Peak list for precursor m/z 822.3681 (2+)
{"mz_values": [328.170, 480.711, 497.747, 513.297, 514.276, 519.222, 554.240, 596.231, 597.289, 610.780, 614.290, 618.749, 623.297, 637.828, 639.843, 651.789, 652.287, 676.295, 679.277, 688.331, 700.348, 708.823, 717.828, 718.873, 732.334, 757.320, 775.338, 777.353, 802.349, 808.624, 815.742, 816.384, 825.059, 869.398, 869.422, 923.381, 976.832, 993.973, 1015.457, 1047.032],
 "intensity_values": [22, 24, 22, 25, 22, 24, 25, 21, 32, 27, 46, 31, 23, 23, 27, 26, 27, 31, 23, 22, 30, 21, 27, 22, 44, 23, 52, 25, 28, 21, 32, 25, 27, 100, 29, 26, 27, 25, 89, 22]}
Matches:
1. EIKDEC[Carbamidomethyl]PSAFDGLY [uncertain]
Labelled peaks: 614.290 y5, 869.398 y8, 775.338 b6, 597.289 b5-18, 757.320 b6-18

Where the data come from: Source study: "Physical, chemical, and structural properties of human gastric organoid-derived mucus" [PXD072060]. The study's record names Homo sapiens and Sus scrofa domesticus. Sample details: material: bioengineered gastric mucus (organoid air-liquid interface monolayer); strain: gastric organoid. The digestion used trypsin. MS instrument: Bruker Daltonics timsTOF series.